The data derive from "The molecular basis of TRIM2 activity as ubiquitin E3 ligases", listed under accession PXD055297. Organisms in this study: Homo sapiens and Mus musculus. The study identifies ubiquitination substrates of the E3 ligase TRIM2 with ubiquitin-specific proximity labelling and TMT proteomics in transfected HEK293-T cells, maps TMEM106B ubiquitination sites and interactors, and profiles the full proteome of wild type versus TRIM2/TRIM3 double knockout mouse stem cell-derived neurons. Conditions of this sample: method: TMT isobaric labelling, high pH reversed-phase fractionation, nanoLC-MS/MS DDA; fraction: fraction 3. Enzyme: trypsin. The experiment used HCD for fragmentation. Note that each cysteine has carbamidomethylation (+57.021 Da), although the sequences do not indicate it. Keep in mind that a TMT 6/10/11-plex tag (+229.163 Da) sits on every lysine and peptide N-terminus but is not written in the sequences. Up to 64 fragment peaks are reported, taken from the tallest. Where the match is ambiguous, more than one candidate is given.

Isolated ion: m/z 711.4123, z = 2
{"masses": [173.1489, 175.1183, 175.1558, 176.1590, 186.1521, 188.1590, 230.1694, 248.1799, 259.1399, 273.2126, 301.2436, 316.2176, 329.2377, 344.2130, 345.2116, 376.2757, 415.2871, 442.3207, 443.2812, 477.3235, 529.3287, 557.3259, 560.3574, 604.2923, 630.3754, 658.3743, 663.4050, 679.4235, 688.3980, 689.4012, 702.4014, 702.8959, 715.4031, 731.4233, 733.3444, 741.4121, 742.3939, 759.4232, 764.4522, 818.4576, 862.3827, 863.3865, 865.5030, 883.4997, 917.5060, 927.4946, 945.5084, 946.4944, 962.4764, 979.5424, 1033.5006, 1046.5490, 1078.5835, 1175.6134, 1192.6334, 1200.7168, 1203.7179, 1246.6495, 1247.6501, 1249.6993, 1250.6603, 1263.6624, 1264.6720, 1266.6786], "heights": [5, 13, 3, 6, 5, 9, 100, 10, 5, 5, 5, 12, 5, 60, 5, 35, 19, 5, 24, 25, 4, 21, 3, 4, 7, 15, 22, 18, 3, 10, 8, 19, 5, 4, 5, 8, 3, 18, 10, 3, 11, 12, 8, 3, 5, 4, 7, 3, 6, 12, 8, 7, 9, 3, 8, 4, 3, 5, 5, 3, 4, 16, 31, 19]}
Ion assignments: y1 +K (376.2757), y2 +T (477.3235), y3 +W (663.4050), y4 +T (764.4522), y5 +T (865.5030), y6 +N (979.5424), b1 +N (344.2130), b2 +V (443.2812), b3 +N (557.3259), b4 +T (658.3743), b5 +T (759.4232), b6 +W (945.5084), b7 +T (1046.5490), b5-H2O (741.4121), b5-NH3 (742.3939), b6-H2O (927.4946), a1 (316.2176), a2 (415.2871), a3 (529.3287), a4 (630.3754), a5 (731.4233), a6 (917.5060), parent-H2O(2+) (702.4014), parent-NH3(2+) (702.8959), tag ion (230.1694)
Interpretation: NVNTTWTK
Confidence: 99%
Formula: C58[13C]8H106N14[15N]2O18
Calculated monoisotopic mass: 1420.8080 Da
Error: +1.4 ppm
Bond coverage: 7 of 7
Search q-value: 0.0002
Taxon: Mus musculus
Precursor neutral mass: 1420.810 Da
Residues whose order the peaks leave open: none